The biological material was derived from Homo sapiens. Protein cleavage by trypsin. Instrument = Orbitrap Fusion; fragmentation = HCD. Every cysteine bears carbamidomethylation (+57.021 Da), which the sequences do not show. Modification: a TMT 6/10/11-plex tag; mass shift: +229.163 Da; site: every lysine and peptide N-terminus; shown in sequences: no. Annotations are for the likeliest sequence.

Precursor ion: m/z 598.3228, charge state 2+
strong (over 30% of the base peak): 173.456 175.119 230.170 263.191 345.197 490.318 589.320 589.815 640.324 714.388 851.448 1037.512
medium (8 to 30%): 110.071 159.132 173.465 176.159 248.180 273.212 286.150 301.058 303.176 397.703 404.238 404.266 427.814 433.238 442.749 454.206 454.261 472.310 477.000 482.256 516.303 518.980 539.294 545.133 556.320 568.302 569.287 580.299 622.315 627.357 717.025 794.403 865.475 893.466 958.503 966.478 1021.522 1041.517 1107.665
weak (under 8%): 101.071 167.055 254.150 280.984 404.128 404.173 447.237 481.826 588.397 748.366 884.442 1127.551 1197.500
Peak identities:
ion	m/z
Imm-Q	101.071
Imm-H	110.071
y1	175.119
tag ion	230.170
int(PGV)	254.150
y2-NH3	286.150
y2	303.176
b1	345.197
b6++	397.703
b7++	447.237
a2	454.261
b2	482.256
y5-NH3	539.294
y5	556.320
b3	569.287
precursor-H2O++	589.320
precursor-NH3++	589.815
b4-H2O	622.315
y6	627.357
b4	640.324
y7	714.388
b6	794.403
y8	851.448
a7	865.475
b7	893.466
b8	1021.522
Leading candidate: DHSAPGVQR (0.99)
Elemental formula: C47[13C]4H83N16[15N]O16 | Calculated monoisotopic mass: 1194.6308 Da | Precursor error: +0.2 ppm | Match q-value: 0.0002 | Source protein: Cytosolic phospholipase A2 delta (PLA2G4D, Q86XP0) | Taxon: Homo sapiens | Observed mass: 1194.631 Da